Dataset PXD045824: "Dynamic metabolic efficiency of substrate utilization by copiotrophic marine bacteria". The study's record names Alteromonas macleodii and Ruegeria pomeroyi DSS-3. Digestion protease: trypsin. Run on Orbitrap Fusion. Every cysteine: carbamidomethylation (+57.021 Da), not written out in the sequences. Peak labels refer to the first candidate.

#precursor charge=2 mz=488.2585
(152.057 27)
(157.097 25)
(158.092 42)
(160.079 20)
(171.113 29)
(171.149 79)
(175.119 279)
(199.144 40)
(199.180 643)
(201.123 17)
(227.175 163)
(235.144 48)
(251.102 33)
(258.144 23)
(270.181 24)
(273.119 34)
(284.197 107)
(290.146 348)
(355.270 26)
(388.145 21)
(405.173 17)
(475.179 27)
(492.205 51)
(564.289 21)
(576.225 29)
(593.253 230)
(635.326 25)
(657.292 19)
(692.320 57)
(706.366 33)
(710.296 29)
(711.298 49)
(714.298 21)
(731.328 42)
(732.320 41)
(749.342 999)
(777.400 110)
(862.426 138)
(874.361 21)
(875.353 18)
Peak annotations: 175.119 is y1, 290.146 is y2, 405.173 is y3, 492.205 is y4, 593.253 is y5, 692.320 is y6, 749.342 is y7, 862.426 is y8, 227.175 is b2, 284.197 is b3, 158.092 is y1-17, 273.119 is y2-17, 388.145 is y3-17, 475.179 is y4-17, 576.225 is y5-17, 731.328 is y7-18, 732.320 is y7-17, 199.180 is a2, 157.097 is internal GV, 171.113 is internal IG, 201.123 is internal VT, 258.144 is internal GVT, 270.181 is internal IGV
Peptide: IIGVTSDDR 99%
Modifications: none
Molecular formula: C40H70N12O16
Theoretical neutral mass: 974.5033 Da
Precursor error: -0.8 ppm
Bonds covered: 8 of 8
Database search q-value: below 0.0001
Measured neutral mass: 974.502 Da
Order not shown by the fragments: none